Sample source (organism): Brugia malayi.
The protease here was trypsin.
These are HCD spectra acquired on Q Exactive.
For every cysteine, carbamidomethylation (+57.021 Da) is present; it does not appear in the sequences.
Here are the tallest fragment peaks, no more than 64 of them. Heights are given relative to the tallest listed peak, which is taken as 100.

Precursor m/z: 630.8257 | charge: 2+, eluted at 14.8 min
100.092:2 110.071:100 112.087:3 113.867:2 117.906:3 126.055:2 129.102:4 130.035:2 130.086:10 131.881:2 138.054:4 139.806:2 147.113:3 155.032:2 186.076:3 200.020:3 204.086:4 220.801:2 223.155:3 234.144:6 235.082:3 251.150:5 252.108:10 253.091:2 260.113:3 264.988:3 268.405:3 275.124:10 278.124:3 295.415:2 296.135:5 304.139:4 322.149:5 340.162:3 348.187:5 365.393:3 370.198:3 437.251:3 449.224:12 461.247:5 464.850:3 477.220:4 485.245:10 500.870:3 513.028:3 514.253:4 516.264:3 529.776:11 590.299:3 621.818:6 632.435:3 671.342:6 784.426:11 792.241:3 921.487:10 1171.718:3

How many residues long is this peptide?
A total of 11 residues.

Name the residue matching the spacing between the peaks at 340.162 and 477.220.
gap=137.058; residue=histidine (H); residue mass=137.059

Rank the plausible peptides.
TTHHISVHNSK
ID confidence: near certain, 99%
Alternatives: nothing close

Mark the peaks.
110.071	imm(H)
129.102	y1-H2O
130.086	y1-NH3
147.113	y1
223.155	int. HI-CO
234.144	y2
251.150	int. HI
252.108	int. HN
275.124	int. HH
322.149	b3-H2O
340.162	b3
348.187	y3
437.251	int. HISV
449.224	a4
461.247	y8 2+
477.220	b4
485.245	y4
514.253	b9 2+
529.776	y9 2+
590.299	b5
621.818	prec-H2O 2+
671.342	y6
784.426	y7
921.487	y8

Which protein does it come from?
Glyceraldehyde-3-phosphate dehydrogenase (G3PD, P48812), residues 74 to 84 (other genes whose proteins hold it: 2).